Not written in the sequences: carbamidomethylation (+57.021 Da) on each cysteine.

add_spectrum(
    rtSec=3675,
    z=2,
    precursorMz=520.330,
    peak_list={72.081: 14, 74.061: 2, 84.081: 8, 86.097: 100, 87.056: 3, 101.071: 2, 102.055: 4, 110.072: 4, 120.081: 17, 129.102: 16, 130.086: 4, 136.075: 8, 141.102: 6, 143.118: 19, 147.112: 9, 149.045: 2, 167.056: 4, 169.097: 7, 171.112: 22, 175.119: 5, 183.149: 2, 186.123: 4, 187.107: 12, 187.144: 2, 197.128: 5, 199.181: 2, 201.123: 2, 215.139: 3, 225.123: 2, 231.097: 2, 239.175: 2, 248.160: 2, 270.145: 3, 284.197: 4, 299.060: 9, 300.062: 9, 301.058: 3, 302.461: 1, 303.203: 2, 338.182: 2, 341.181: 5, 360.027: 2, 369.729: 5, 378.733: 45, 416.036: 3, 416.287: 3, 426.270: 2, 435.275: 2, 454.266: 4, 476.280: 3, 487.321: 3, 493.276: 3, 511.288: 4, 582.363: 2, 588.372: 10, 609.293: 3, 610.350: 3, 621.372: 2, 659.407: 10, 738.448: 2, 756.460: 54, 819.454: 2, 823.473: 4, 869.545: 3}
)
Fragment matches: 147.112 is y(1)+ +K; 303.203 is y(3)+ +GV; 416.287 is y(4)+ +L; 487.321 is y(5)+ +A; 588.372 is y(6)+ +T; 659.407 is y(7)+ +A; 756.460 is y(8)+ +P; 378.733 is y(8)++; 869.545 is y(9)+ +I; 435.275 is y(9)++; 171.112 is b(2)+ +GI; 284.197 is b(3)+ +I; 129.102 is y(1)-H2O+; 130.086 is y(1)-NH3+; 738.448 is y(8)-H2O+; 369.729 is y(8)-H2O++; 426.270 is y(9)-H2O++; 143.118 is a(2)+; 141.102 is int. PA-CO; 169.097 is int. PA; 270.145 is int. PAT; 341.181 is int. PATA; 454.266 is int. PATAL; 511.288 is int. PATALG; 72.081 is imm. V; 74.061 is imm. T; 84.081 is imm. K-NH3; 86.097 is imm. L/I
Candidates, best first: {"GIIPATALGVK": "99%"}
Elemental formula: C48H86N12O13; Calculated mass: 1038.6437 Da; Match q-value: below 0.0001; Source protein: methenyltetrahydrofolate cyclohydrolase (A0A7M7QSM1); Species: Nasonia vitripennis; Order taken from the database: G1-I2, G9-V10

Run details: The sample derives from Nasonia vitripennis. Digestion enzyme: trypsin. Instrument: Q Exactive HF.